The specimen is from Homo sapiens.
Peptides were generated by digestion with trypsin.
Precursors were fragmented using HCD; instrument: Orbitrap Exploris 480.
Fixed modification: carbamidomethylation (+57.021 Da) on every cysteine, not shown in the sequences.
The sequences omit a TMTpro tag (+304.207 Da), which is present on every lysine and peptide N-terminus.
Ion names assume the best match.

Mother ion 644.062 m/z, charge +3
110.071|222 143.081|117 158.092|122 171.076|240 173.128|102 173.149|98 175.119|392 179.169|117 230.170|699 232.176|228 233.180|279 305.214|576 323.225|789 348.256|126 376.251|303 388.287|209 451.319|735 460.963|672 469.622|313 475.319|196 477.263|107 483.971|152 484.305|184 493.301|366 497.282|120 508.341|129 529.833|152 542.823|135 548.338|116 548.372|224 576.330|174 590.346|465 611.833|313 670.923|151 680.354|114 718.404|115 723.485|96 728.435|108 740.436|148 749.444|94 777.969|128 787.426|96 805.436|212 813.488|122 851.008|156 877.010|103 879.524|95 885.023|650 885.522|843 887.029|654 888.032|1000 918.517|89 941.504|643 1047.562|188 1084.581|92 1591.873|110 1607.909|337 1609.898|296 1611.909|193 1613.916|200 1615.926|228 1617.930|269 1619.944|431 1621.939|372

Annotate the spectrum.
451.319 y1, 670.923 y6(2+), 728.435 y7(2+), 777.969 y8(2+), 376.251 b1, 475.319 b2, 590.346 b3, 718.404 b4, 805.436 b5, 918.517 b6, 1047.562 b7, 740.436 b8(2+), 787.426 b5-H2O, 348.256 a1, 305.214 intact tag

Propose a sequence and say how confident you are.
AVDQSIEKK
Confidence: near certain, 99%

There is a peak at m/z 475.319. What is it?
The ion at m/z 475.319 is b2, corresponding to the first 2 residues (AV), charge 1+.

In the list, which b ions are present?
b1, b2, b3, b4, b5, b6, b7 and b8.

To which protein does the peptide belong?
Lysosome membrane protein 2 (SCARB2, Q14108), residues 32 to 40.

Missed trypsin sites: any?
The missed-cleavage count is 1, with no cut after K8.